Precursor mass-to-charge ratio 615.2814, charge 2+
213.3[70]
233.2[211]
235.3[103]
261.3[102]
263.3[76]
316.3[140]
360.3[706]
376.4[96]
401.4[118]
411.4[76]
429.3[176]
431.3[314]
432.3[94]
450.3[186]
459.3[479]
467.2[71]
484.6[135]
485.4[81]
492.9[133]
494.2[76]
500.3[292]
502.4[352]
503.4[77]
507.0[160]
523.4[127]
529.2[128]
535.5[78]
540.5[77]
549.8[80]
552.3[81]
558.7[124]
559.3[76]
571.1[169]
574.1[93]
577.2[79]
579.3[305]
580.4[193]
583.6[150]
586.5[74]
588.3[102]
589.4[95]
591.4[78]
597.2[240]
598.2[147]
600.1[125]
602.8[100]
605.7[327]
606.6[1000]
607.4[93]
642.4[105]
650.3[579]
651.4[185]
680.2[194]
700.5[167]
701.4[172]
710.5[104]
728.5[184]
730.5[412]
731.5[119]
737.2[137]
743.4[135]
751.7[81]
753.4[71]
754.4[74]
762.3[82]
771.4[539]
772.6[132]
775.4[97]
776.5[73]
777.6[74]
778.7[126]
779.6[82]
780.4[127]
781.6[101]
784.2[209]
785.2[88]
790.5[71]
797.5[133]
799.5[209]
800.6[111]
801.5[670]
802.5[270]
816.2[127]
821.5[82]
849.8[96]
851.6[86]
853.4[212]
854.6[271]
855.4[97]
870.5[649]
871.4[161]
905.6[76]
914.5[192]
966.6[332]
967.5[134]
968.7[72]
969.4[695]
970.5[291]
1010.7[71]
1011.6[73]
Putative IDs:
1. IFDGFAEQM(+15.99)R - highly likely
Elemental formula: C54H80N14O17S | Error: -5.2 ppm | Explained intensity: 23% | Cleavages seen: 6 of 9 | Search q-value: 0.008 | Precursor neutral mass: 1228.548 Da
Peak assignments: 233.2: a2; 261.3: b2; 376.4: b3; 450.3: y3; 579.3: y4; 606.6: prec-H2O++; 650.3: y5; 780.4: b7; 797.5: y6; 854.6: y7; 855.4: y7 13C; 969.4: y8; 970.5: y8 13C

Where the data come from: The study's record names Bathymodiolus thermophilus and Bathymodiolus azoricus. Sample conditions: material: gill tissue. Protein cleavage by trypsin. Fragments were measured at unit resolution, so match them within 0.5 m/z.